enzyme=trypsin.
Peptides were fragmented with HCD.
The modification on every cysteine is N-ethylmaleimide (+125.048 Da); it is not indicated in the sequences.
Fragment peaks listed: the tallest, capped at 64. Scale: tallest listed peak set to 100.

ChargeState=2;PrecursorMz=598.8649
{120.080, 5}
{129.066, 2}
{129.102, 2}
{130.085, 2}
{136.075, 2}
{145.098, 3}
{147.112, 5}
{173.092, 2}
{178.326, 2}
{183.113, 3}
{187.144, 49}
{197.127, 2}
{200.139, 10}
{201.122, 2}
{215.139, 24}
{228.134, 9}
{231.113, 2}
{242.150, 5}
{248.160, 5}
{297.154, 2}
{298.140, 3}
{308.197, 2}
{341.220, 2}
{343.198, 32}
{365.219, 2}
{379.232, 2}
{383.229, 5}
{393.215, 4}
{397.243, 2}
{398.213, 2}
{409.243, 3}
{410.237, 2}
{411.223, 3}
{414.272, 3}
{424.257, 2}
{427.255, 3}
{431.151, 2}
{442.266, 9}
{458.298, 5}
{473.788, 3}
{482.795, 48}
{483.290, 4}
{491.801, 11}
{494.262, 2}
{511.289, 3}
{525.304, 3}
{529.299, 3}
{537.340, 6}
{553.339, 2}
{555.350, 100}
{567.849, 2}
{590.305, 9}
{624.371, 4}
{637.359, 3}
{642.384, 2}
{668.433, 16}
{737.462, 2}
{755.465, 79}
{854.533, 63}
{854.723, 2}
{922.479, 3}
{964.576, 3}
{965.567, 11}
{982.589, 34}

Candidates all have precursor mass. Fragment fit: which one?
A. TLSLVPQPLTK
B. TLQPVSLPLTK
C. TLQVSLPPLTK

C, peptide TLQVSLPPLTK. b and y ions matched to peaks: 6 for A, 8 for B and 14 for C.

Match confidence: 99%
Ion assignments: 147.112 = y1; 248.160 = y2; 458.298 = y4; 555.350 = y5; 668.433 = y6; 755.465 = y7; 854.533 = y8; 982.589 = y9; 491.801 = y9^2+; 215.139 = b2; 343.198 = b3; 442.266 = b4; 529.299 = b5; 642.384 = b6; 129.102 = y1-H2O; 130.085 = y1-NH3; 537.340 = y5-H2O; 737.462 = y7-H2O; 964.576 = y9-H2O; 965.567 = y9-NH3; 482.795 = y9-H2O^2+; 483.290 = y9-NH3^2+; 197.127 = b2-H2O; 424.257 = b4-H2O; 511.289 = b5-H2O; 624.371 = b6-H2O; 187.144 = a2; 414.272 = a4; 183.113 = SL-H2O internal; 200.139 = QV-CO internal; 201.122 = SL internal; 228.134 = QV internal; 242.150 = LQ internal; 308.197 = LPP internal; 341.220 = LQV internal; 397.243 = VSLP internal; 409.243 = PPLT internal